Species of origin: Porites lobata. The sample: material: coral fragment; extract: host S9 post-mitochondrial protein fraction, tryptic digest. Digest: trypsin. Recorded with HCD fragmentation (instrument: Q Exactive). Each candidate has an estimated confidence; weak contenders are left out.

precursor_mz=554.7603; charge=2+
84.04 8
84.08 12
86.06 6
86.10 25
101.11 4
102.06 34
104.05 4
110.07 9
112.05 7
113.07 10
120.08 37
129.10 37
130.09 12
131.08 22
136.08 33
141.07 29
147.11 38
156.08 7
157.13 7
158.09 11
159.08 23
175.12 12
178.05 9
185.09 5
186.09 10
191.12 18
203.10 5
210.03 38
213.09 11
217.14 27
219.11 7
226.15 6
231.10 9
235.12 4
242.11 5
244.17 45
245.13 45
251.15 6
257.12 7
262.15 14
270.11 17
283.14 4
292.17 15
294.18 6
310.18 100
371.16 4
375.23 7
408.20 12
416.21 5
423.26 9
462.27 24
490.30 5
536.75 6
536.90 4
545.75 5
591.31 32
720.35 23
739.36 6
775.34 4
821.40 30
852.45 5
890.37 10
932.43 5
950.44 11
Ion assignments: y1 175.12, y2 262.15, y3 375.23, y4 462.27, y5 591.31, y6 720.35, y7 821.40, y8 950.44, b2 159.08, y1-NH3 158.09, y8-H2O 932.43, b2-H2O 141.07, b3-H2O 270.11, b4-H2O 371.16, a2 131.08, p-H2O^2 545.75, immonium E-H2O 84.04, immonium L/I 86.10, immonium E 102.06
Proposed peptides:
  GTETEESLSR: 0.99
Mods: none
Monoisotopic mass: 1107.5044 Da
Mass error: +1.5 ppm
Matched intensity: 33%
Bond coverage: 8 of 9
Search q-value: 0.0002
Protein's organism: Porites lobata
Stretches of unproven order: G1-T2